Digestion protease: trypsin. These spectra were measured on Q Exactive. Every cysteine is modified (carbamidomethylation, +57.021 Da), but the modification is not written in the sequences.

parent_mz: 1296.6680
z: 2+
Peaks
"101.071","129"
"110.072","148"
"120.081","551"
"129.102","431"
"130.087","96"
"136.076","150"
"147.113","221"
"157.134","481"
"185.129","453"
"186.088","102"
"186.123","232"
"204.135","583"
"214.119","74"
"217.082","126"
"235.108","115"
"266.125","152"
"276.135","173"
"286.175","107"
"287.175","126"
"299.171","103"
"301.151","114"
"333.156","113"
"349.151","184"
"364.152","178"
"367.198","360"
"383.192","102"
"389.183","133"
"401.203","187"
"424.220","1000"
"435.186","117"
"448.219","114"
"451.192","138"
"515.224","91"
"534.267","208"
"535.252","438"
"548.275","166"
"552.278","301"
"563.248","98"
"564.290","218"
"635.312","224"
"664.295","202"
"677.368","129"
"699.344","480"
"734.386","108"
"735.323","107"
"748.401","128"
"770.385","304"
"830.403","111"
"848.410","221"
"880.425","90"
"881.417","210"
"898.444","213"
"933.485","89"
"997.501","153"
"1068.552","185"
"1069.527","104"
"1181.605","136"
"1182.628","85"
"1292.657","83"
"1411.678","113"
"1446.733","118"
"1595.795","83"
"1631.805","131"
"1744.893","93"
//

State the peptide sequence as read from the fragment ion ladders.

In neutral form, the 2+ precursor at m/z 1296.6680 has a mass of 2591.321 Da.

The y-ion series, read from the C-terminus, with a start of 19.018 (water plus a proton):
y1 147.113: +128.095 = K
y2 204.135: +57.022 = G
y3 367.198: +163.063 = Y
y4 424.220: +57.022 = G
y5 552.278: +128.058 = Q
y6 699.344: +147.066 = F
y7 770.385: +71.041 = A
y8 898.444: +128.059 = Q
y9 997.501: +99.057 = V
y10 1068.552: +71.051 = A
From the last y ion up to MH+: 1523.78 = an unread stretch

We read the b series from the N-terminus, starting from a proton (1.007):
b2 185.129: +184.122 = a mass that would fit A + L/I
b3 286.175: +101.046 = T
b4 401.203: +115.028 = D
b5 548.275: +147.072 = F
b6 635.312: +87.037 = S
b8 848.410: +213.098 = a mass that would fit N + V
b(n) 1411.678: +563.268 = an unread stretch
b(n) 1595.795: +184.117 = a mass that would fit A + L/I

Given the precursor mass, the b ion at 1411.678 and the y ion at 1068.552 break bonds that are 113.11 apart: L/I

Together the steps give (184.122 Da)TDFS(213.098 Da)(563.268 Da)LAVQAFQGYGK, with each open stretch written as its mass. Mass does not tell L from I, so L stands for either.

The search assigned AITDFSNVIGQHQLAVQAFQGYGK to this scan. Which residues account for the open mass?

184.122 = AI (calculated 184.121)
213.098 = NV (calculated 213.111)
563.268 = IGQHQ (calculated 563.282)
The whole peptide comes to 2591.313 Da, against 2591.321 measured.

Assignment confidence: 99%
Fragment assignments:
m/z 147.113: y1
m/z 204.135: y2
m/z 367.198: y3
m/z 424.220: y4
m/z 552.278: y5
m/z 699.344: y6
m/z 770.385: y7
m/z 898.444: y8
m/z 997.501: y9
m/z 1068.552: y10
m/z 1446.733: y13
m/z 1631.805: y15
m/z 1744.893: y16
m/z 185.129: b2
m/z 286.175: b3
m/z 401.203: b4
m/z 548.275: b5
m/z 635.312: b6
m/z 848.410: b8
m/z 1411.678: b13
m/z 1595.795: b15
m/z 129.102: y1-H2O
m/z 130.087: y1-NH3
m/z 186.123: y2-H2O
m/z 535.252: y5-NH3
m/z 881.417: y8-NH3
m/z 1292.657: y12-NH3
m/z 383.192: b4-H2O
m/z 830.403: b8-H2O
m/z 157.134: a2
m/z 186.088: int(GQ)
m/z 214.119: int(NV)
m/z 217.082: int(TD)
m/z 235.108: int(FS)
m/z 266.125: int(QH)
m/z 276.135: int(FQ)
m/z 299.171: int(IGQ)
m/z 301.151: int(SNV)
m/z 333.156: int(FQG)
m/z 349.151: int(FSN)
m/z 364.152: int(TDF)
m/z 448.219: int(FSNV)
m/z 101.071: imm Q
m/z 110.072: imm H
m/z 120.081: imm F
m/z 136.076: imm Y